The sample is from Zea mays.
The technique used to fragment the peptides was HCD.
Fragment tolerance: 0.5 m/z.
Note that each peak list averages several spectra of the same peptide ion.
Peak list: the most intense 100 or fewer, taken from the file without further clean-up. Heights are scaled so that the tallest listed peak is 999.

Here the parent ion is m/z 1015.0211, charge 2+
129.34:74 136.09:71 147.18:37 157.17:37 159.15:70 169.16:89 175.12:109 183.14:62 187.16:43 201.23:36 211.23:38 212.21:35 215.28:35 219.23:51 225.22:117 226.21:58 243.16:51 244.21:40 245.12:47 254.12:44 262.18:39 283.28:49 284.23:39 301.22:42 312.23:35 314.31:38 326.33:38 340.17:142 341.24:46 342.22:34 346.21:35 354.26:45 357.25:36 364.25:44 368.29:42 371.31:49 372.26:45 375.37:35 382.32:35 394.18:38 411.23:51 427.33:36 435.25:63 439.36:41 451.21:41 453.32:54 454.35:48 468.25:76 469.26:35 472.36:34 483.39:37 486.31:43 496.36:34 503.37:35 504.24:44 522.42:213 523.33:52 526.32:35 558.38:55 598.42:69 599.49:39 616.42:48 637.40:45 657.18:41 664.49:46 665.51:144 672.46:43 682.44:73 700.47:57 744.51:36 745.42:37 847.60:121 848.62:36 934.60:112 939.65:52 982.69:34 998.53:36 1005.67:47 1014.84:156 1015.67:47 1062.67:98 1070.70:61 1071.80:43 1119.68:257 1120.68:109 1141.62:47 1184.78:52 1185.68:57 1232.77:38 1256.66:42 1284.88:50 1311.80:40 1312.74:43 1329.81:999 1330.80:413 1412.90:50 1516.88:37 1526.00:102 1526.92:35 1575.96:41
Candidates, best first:
1. SSSAGGGPVPLGGASPLDFISR 0.99
Elemental formula: C88H141N25O30
Bond coverage: 11 of 21
Order not shown by the fragments: S1-G7, P8-V9, P16-L17, I20-R22
Peak annotations: 147.18 = a2, 175.12 = b2 or y1, 375.37 = y3, 486.31 = b7-H2O, 504.24 = b7, 522.42 = y4, 523.33 = y4 iso1, 637.40 = y5, 665.51 = y13^2, 672.46 = a9, 682.44 = b9-H2O, 700.47 = b9, 847.60 = y7, 848.62 = y7 iso1, 934.60 = y8, 1005.67 = y9, 1062.67 = y10, 1119.68 = y11, 1120.68 = y11 iso1, 1232.77 = y12, 1311.80 = y13-H2O, 1312.74 = y13-NH3, 1329.81 = y13, 1330.80 = y13 iso1, 1526.00 = y15, 1526.92 = y15 iso1